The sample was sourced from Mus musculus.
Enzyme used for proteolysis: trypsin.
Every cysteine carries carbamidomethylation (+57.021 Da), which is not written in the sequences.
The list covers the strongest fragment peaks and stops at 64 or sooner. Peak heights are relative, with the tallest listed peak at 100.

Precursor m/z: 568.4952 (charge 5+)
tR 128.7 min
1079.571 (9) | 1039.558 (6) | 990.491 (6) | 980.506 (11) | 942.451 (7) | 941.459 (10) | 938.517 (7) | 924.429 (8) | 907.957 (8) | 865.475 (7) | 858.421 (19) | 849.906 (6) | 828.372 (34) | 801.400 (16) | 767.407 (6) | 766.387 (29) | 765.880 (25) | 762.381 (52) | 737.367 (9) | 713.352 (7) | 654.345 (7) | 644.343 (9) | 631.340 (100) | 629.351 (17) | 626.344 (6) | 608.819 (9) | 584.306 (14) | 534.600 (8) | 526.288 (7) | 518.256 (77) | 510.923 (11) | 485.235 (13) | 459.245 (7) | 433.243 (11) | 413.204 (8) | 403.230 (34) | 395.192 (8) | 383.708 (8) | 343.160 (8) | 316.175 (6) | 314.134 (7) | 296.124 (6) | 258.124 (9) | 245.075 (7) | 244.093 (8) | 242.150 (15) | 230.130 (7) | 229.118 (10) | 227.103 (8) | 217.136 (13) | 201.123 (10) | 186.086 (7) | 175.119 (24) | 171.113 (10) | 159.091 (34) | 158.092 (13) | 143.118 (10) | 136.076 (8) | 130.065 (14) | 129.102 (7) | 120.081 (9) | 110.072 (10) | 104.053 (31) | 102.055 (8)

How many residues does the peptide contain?
Number of residues: 27.

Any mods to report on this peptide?
None to report.

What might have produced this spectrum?
* AGLPESVIWAVNAGGEAHVDVHGIHFR - firm, 99%

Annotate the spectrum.
| m/z | ion |
|---|---|
| 159.09 | Imm-W |
| 766.39 | y14++ isotope |
| 765.88 | y14++ |
| 175.12 | y1 |
| 858.42 | y16++ |
| 629.35 | y5 |
| 801.40 | y15++ |
| 242.15 | b3 |
| 158.09 | y1-NH3 |
| 433.24 | y7++ |
| 980.51 | y8 |
| 510.92 | y14+++ |
| 110.07 | Imm-H |
| 1079.57 | y9 |
| 608.82 | y10++ |
| 737.37 | y13++ |
| 644.34 | y11++ |
| 120.08 | Imm-F |
| 534.60 | y15+++ |
| 244.09 | internal GGE |
| 907.96 | y17++ |
| 102.06 | Imm-E |
| 413.20 | internal PESV |
| 383.71 | y6++ |
| 459.25 | y3 |
| 526.29 | internal PESVI |
| 186.09 | internal AGG |
| 654.35 | b7 |
| 314.13 | internal PES |
| 230.13 | y3++ |
| 865.48 | y7 |
| 849.91 | y16-NH3++ |
| 296.12 | internal PES-H2O |

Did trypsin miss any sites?
Count: 0.

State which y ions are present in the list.
y1, y3, y5, y6, y7, y8, y9, y10, y11, y13, y14, y15, y16 and y17.

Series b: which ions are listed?
b3 and b7.